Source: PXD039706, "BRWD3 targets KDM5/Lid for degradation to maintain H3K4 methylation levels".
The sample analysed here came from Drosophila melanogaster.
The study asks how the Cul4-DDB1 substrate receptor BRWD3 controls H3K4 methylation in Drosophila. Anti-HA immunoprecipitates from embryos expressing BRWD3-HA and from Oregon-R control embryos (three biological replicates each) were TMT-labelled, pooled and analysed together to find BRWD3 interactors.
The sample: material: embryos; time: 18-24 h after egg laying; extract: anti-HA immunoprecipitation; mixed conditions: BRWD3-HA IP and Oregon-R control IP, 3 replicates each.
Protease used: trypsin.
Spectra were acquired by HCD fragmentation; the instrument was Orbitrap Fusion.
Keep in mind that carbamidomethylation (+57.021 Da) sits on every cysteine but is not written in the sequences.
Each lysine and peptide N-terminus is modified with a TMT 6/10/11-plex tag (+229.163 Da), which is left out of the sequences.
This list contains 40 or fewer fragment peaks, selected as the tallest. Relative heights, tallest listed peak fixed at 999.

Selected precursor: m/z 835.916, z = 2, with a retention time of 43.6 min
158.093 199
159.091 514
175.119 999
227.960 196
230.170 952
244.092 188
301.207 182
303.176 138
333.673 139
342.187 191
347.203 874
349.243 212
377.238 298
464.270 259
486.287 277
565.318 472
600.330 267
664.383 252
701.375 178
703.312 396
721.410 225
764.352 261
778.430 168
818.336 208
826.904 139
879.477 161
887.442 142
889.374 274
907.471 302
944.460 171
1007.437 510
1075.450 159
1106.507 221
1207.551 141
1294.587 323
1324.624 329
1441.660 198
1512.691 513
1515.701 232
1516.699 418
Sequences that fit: {"FSTVGGESGSADTAR": "very high, 99%"}
Mods: only the fixed ones
Theoretical neutral mass: 1669.8110 Da
Backbone bonds with an ion: 9 of 14
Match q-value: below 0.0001
Protein match: Catalase (Cat, P17336)
Protein positions: 111-125
Protein's organism: Drosophila melanogaster
Assigned peaks:
175.119	y(1)
230.170	intact tag
347.203	y(3)
1007.437	y(11)
565.318	b(3)
1324.624	b(12)
1294.587	y(14)
907.471	b(7)
377.238	b(1)
764.352	y(8)
464.270	b(2)
664.383	b(4)
721.410	b(5)
1106.507	y(12)
349.243	a(1)
158.093	y(1)-NH3
244.092	int(GGE)
778.430	b(6)
879.477	a(7)
1207.551	y(13)
826.904	precursor-H2O^2